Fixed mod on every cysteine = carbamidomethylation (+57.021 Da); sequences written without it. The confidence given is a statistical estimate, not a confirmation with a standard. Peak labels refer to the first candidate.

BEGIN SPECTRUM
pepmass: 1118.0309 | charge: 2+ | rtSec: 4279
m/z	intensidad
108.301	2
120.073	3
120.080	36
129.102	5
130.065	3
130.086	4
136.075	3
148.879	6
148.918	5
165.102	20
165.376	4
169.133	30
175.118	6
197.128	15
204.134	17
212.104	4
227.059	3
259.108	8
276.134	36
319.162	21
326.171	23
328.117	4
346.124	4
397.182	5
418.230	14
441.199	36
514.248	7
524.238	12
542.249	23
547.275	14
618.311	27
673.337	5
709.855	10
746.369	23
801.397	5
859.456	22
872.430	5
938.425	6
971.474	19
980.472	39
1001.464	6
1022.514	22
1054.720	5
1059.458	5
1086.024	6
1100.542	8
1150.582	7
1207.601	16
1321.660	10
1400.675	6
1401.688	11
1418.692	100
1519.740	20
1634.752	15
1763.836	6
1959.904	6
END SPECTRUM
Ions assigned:
1418.692: y13
980.472: y18++
441.199: int(PVED)
120.080: imm F
276.134: b2
169.133: int(PV-CO)
618.311: y6
326.171: int(PVE)
542.249: int(PVEDT)
746.369: y7
1022.514: y9
859.456: y8
319.162: y3
1519.740: y14
971.474: y18-H2O++
204.134: y2
1207.601: y11
197.128: int(PV)
1634.752: y15
547.275: y5
418.230: y4
1401.688: y13-NH3
709.855: y13++
1321.660: y12
259.108: b2-NH3
1150.582: y10
1400.675: y13-H2O
1763.836: y16
397.182: int(PNGQ)
129.102: y1-H2O
673.337: int(PNGQYL)
346.124: int(EDT)
212.104: int(PN)
328.117: int(EDT-H2O)
130.086: y1-NH3
136.075: imm Y
Sequence: FQPVEDTPNGQYLQAEVDGK
Posterior probability: 99%
Stretches of unproven order: F1-Q2, P3-V4, G19-K20

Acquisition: The sample derives from Lathyrus oleraceus. Conditions of this sample: material: chloroplast membrane fraction; extract: sucrose gradient membrane fraction, in-gel tryptic digest. Digestion enzyme: trypsin. The peptides were measured on Orbitrap Eclipse.